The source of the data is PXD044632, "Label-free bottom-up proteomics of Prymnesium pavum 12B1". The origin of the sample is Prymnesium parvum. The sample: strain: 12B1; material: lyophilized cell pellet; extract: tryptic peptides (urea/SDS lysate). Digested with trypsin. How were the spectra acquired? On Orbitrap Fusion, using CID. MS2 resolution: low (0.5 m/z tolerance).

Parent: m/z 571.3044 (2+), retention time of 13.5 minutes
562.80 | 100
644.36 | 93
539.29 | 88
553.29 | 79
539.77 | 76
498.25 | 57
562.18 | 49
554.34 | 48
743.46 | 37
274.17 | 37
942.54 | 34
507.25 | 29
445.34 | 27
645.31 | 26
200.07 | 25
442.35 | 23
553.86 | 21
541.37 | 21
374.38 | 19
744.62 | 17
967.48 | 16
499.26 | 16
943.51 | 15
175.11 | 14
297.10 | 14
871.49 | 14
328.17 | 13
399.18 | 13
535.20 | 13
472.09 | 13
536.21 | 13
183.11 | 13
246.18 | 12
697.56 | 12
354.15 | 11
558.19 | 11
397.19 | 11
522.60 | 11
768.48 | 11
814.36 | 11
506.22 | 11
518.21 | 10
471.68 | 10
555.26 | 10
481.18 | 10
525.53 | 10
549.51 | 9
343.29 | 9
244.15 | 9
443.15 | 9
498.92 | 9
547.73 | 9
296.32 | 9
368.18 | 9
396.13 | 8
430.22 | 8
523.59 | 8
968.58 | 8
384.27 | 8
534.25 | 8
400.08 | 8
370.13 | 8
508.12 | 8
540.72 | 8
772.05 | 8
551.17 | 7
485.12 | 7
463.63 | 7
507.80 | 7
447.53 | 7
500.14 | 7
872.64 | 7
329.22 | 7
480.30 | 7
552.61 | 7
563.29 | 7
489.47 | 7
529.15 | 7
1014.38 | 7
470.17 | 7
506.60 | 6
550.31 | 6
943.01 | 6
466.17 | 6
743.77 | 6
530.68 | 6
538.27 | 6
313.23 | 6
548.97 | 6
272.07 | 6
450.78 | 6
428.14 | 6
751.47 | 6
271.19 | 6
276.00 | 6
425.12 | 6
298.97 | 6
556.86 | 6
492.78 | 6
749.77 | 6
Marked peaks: y1 175.11, y2 246.18, y4 445.34, y6 644.36, y7 743.46, y8 871.49, y9 942.54, b2 200.07, b3 271.19, b4 399.18, b5 498.25, b8 768.48, b10 967.48, b2-17 183.11, b5-18 480.30, b5-17 481.18, b8-17 751.47, precursor-18^2+ 562.80, y6 13C 645.31, y8 13C 872.64, b10 13C 968.58
Candidate peptides: {"AQAQVAQAQAR": 0.99}
Formula: C46H80N18O16
Calculated mass: 1140.6000 Da
Backbone bonds with an ion: 8 of 10
From protein: Heterogeneous nuclear ribonucleoprotein Q acidic domain-containing protein (AB1Y20_007271, A0AB34IWN8)
Position in protein: 309-319